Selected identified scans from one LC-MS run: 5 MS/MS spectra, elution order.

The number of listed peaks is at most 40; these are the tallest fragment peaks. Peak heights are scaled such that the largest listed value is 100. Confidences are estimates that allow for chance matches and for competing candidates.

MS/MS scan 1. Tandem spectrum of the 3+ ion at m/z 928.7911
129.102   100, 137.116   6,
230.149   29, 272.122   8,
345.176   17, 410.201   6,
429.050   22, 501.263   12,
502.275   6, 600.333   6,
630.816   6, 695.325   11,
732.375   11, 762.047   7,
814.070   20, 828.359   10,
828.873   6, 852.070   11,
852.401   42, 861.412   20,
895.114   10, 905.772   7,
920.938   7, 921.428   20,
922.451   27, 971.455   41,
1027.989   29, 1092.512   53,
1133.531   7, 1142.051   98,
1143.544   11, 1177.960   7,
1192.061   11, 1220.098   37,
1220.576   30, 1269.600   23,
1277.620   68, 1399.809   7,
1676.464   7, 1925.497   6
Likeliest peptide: TKDGVVEITGKHEERQDEHGYISR at M+1
Confidence: fairly confident, 90%
Source protein: Heat shock protein beta-1 (HSPB1, P04792)
Peak labels:
* 732.38 = y6
* 861.41 = y7
* 695.33 = y11^2+
* 920.94 = y15^2+
* 971.46 = y16^2+
* 1027.99 = y17^2+
* 1092.51 = y18^2+
* 1142.05 = y19^2+
* 1220.10 = y21^2+
* 1277.62 = y22^2+
* 230.15 = b2
* 345.18 = b3
* 501.26 = b5
* 600.33 = b6
* 1133.53 = y19-NH3^2+
* 922.45 = parent-H2O^3+
* 272.12 = DGV internal

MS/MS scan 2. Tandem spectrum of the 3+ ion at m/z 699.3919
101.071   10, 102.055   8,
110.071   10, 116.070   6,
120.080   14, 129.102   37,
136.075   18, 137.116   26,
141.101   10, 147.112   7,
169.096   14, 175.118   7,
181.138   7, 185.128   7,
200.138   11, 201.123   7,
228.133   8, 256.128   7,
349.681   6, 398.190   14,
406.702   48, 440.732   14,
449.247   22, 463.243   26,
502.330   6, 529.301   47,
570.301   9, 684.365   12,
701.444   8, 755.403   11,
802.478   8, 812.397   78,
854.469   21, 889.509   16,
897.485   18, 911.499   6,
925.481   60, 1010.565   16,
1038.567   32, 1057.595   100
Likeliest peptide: DGRGALQNIIPASTGAAKAVGK at M+1
Confidence: fairly confident, 90%
Source protein: Glyceraldehyde-3-phosphate dehydrogenase (GAPDH, P04406)
Peak labels:
* 147.11 = y1
* 502.33 = y5
* 802.48 = y9
* 889.51 = y10
* 1057.60 = y12
* 529.30 = y12^2+
* 570.30 = b6
* 349.68 = b7^2+
* 812.40 = b8
* 406.70 = b8^2+
* 925.48 = b9
* 463.24 = b9^2+
* 1038.57 = b10
* 129.10 = y1-H2O
* 398.19 = b8-NH3^2+
* 897.49 = a9
* 1010.57 = a10
* 141.10 = PA-CO internal
* 169.10 = PA internal
* 185.13 = AL internal
* 200.14 = AK internal
* 228.13 = NI internal
* 256.13 = PAS internal
* 101.07 = imm. Q

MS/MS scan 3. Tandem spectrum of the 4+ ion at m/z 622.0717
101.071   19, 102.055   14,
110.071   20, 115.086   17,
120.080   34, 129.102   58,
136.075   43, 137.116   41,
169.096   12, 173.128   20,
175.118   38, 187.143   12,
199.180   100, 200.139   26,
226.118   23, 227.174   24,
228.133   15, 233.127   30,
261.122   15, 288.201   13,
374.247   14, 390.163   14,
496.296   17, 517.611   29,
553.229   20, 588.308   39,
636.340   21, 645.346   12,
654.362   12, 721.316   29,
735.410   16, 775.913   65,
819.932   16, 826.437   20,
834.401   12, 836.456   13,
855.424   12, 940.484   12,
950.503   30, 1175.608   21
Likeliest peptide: PYQ[Deamidated]YPALTPEQKKELSDIAHR
Confidence: fairly confident, 90%
Precursor mass error: -2.9 ppm
Source protein: Fructose-bisphosphate aldolase A (ALDOA, P04075)
Peak labels:
* 175.12 = y1
* 496.30 = y4
* 940.48 = y8
* 775.91 = y13^2+
* 517.61 = y13^3+
* 826.44 = y14^2+
* 261.12 = b2
* 390.16 = b3
* 553.23 = b4
* 721.32 = b6
* 834.40 = b7
* 654.36 = y11-NH3^2+
* 233.13 = a2
* 101.07 = imm. Q
* 102.06 = imm. E
* 110.07 = imm. H
* 136.08 = imm. Y

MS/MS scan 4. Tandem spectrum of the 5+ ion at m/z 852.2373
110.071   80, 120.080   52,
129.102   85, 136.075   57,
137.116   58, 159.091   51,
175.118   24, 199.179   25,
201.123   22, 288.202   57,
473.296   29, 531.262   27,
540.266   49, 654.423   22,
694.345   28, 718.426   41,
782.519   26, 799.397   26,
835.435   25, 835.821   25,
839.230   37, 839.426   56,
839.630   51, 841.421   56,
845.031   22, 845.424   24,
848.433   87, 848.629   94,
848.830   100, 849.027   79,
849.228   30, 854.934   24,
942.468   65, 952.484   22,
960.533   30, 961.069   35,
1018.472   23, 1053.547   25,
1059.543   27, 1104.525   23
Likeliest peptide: RGILTLKYPMEHGIITNWDDMEKIWHHTFYNELR
Confidence: fairly confident, 90%
Precursor mass error: +9.7 ppm
Peak labels:
* 175.12 = y1
* 288.20 = y2
* 694.35 = y5
* 841.42 = y6
* 942.47 = y7
* 540.27 = y8^2+
* 952.48 = y14^2+
* 654.42 = b6
* 782.52 = b7
* 473.30 = b8^2+
* 531.26 = y8-H2O^2+
* 960.53 = b17-H2O^2+
* 848.63 = parent-H2O^5+
* 848.83 = parent-NH3^5+
* 110.07 = imm. H
* 120.08 = imm. F
* 136.08 = imm. Y
* 159.09 = imm. W
* 849.03 = parent-NH3^5+ isotope
* 849.23 = parent-NH3^5+ 2nd isotope

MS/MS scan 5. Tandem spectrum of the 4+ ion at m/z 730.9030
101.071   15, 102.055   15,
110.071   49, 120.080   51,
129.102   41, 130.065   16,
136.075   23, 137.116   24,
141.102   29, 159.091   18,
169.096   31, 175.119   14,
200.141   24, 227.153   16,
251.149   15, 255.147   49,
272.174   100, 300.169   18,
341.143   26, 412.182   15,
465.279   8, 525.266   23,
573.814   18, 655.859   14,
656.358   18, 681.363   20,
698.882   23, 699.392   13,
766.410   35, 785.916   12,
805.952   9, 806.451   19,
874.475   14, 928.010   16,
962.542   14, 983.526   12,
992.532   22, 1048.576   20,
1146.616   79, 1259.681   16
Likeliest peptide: WLPAGDALLQMITIHLPSPVTAQKYR at M+1
Confidence: fairly confident, 90%
Source protein: Elongation factor 2 (EEF2, P13639)
Peak labels:
* 175.12 = y1
* 766.41 = y6
* 962.54 = y8
* 1146.62 = y10
* 573.81 = y10^2+
* 1259.68 = y11
* 698.88 = y12^2+
* 805.95 = y14^2+
* 928.01 = y16^2+
* 1048.58 = y18^2+
* 699.39 = y18^3+
* 655.86 = y24^4+
* 300.17 = b2
* 983.53 = y17-NH3^2+
* 272.17 = a2
* 141.10 = PA-CO internal
* 169.10 = PA internal
* 251.15 = IH internal
* 341.14 = PAGD internal
* 412.18 = PAGDA internal
* 465.28 = ITIH internal
* 525.27 = PAGDAL internal
* 101.07 = imm. Q
* 110.07 = imm. H
* 136.08 = imm. Y
* 159.09 = imm. W
* 806.45 = y14^2+ isotope

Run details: The sample analysed here came from Homo sapiens. Recorded for this sample: material: cell lysate; method: SILAC, Q Exactive; silac pair: MCF-10A vs MCF-7. Protease used: trypsin. Precursors were fragmented using HCD.